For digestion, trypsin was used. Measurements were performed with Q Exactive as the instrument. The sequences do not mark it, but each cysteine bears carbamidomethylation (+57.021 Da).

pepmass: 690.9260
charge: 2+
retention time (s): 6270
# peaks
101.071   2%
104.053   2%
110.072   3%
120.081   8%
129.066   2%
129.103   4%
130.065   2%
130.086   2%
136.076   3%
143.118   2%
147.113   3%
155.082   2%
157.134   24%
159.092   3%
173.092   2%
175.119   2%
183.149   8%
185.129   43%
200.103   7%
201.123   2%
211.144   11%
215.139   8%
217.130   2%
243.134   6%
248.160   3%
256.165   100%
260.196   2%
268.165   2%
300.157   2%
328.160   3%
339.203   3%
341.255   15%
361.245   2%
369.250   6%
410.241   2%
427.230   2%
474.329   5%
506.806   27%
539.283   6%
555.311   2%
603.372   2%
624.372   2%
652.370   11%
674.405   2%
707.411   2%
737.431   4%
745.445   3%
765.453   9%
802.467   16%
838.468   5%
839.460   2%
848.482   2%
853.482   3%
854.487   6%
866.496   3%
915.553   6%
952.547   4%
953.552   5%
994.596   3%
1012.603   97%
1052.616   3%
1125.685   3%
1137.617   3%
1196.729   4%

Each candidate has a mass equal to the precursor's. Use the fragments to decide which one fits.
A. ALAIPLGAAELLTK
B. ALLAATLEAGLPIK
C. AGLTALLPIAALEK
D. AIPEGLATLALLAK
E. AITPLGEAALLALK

Candidate A: ALAIPLGAAELLTK.

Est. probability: 99%
Peaks accounted for:
147.113  y1
248.160  y2
361.245  y3
474.329  y4
603.372  y5
674.405  y6
745.445  y7
802.467  y8
915.553  y9
1012.603  y10
506.806  y10++
1125.685  y11
1196.729  y12
185.129  b2
256.165  b3
369.250  b4
129.103  y1-H2O
130.086  y1-NH3
994.596  y10-H2O
157.134  a2
341.255  a4
101.071  GA-CO internal
129.066  GA internal
183.149  IP-CO internal
200.103  GAA internal
211.144  IP internal
215.139  LT internal
243.134  EL internal
268.165  PLG internal
339.203  PLGA internal
410.241  PLGAA internal
539.283  PLGAAE internal